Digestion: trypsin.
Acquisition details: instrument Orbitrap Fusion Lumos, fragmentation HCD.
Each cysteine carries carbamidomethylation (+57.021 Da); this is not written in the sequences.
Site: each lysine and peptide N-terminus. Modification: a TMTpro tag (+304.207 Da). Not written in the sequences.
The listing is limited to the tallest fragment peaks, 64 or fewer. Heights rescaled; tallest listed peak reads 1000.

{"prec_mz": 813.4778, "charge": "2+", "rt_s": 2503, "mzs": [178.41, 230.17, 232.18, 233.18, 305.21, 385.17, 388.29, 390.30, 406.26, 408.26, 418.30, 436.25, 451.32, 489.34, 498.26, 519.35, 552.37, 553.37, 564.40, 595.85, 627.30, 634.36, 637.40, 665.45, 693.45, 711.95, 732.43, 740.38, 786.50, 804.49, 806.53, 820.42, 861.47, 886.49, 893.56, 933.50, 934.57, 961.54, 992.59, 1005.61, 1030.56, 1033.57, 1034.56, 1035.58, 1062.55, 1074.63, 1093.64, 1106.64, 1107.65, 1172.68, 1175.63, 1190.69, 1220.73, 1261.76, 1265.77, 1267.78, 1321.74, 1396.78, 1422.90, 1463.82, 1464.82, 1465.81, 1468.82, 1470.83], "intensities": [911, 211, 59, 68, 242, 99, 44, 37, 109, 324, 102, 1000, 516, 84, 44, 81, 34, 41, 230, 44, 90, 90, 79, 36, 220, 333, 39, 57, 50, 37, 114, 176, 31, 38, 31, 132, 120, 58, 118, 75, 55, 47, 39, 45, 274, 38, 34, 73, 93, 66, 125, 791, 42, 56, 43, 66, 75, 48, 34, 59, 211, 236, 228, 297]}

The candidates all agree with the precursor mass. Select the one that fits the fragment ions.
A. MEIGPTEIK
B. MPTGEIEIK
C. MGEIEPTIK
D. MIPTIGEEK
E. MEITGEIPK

B, namely MPTGEIEIK. A count of matched b and y ions gives 9 for A, 14 for B, 8 for C, 5 for D and 5 for E.

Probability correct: 99%
Annotated peaks: cleaved tag = 305.21, int(PTGE) = 385.17, a1 = 408.26, b1 = 436.25, y1 = 451.32, int(PTGEI) = 498.26, y2 = 564.40, y8^2 = 595.85, int(PTGEIE) = 627.30, b3 = 634.36, y3 = 693.45, y4 = 806.53, b5 = 820.42, b6 = 933.50, y6 = 992.59, b7 = 1062.55, y7 = 1093.64, y8-H2O = 1172.68, b8 = 1175.63, y8 = 1190.69